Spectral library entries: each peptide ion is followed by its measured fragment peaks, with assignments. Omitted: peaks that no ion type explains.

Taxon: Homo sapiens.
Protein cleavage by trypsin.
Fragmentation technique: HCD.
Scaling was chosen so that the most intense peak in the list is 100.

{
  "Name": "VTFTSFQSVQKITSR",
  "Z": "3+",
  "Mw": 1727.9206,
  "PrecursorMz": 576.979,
  "mzs": [120.081, 173.128, 175.119, 183.112, 201.123, 221.128, 231.112, 249.122, 262.150, 276.133, 330.180, 363.199, 476.282, 514.797, 515.289, 523.799, 597.335, 604.378, 640.848, 691.373, 732.435, 764.907, 815.427, 831.503, 918.532, 1029.561, 1046.602],
  "intensities": [100, 58, 14, 17, 63, 29, 13, 17, 6, 15, 7, 34, 32, 6, 15, 12, 27, 33, 40, 45, 40, 38, 17, 20, 65, 7, 29],
  "assignment": ["imm. F", "a2", "y1", "b2-H2O", "b2", "int TF-CO", "int TF-H2O", "int TF", "y2", "int FQ", "b3-H2O", "y3", "y4", "y9-H2O^2", "y9-NH3^2", "y9^2", "y10^2", "y5", "y11^2", "y12^2", "y6", "y13^2", "y14^2", "y7", "y8", "y9-NH3", "y9"]
}
Estimated probability: 99%

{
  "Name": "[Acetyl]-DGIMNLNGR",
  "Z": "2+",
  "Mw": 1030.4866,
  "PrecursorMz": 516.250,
  "mzs": [175.120, 215.067, 232.141, 300.156, 328.151, 346.184, 459.269, 556.289, 573.311, 687.327, 704.352, 817.445],
  "intensities": [11, 8, 12, 14, 17, 11, 12, 8, 44, 13, 100, 12],
  "assignment": ["y1", "b2", "y2", "a3", "b3", "y3", "y4", "y5-NH3", "y5", "y6-NH3", "y6", "y7"]
}
Estimated probability: 99%

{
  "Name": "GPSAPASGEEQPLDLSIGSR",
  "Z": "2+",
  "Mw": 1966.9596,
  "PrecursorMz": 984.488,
  "mzs": [127.087, 155.082, 224.104, 242.114, 285.157, 295.143, 313.152, 319.172, 432.258, 442.194, 463.232, 519.291, 568.268, 571.240, 632.376, 747.398, 819.404, 828.418, 863.940, 957.542, 975.486, 1011.441, 1068.585, 1085.604, 1214.635, 1400.703, 1487.729, 1488.734, 1558.781, 1655.851],
  "intensities": [4, 5, 16, 16, 7, 32, 20, 26, 5, 6, 13, 23, 4, 4, 31, 16, 5, 100, 17, 80, 8, 17, 5, 22, 15, 26, 21, 22, 6, 50],
  "assignment": ["a2", "b2", "b3-H2O", "b3", "a4", "b4-H2O", "b4", "y3", "y4", "int PASGE", "b6-H2O", "y5", "b7", "int PASGEE", "y6", "y7", "y16-H2O^2", "y16^2", "y17^2", "y9", "precursor-H2O^2", "b11", "y10-NH3", "y10", "y11", "y13", "y14", "y14 13C", "y15", "y16"]
}
Estimated probability: 99%

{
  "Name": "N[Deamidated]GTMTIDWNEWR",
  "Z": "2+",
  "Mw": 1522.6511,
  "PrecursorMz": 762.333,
  "mzs": [256.094, 274.104, 361.197, 405.149, 488.180, 604.281, 790.364, 905.382, 1018.487, 1119.520],
  "intensities": [25, 13, 65, 10, 16, 12, 100, 92, 40, 64],
  "assignment": ["b3-H2O", "b3", "y2", "b4", "b5-H2O", "y4", "y5", "y6", "y7", "y8"]
}
Estimated probability: 99%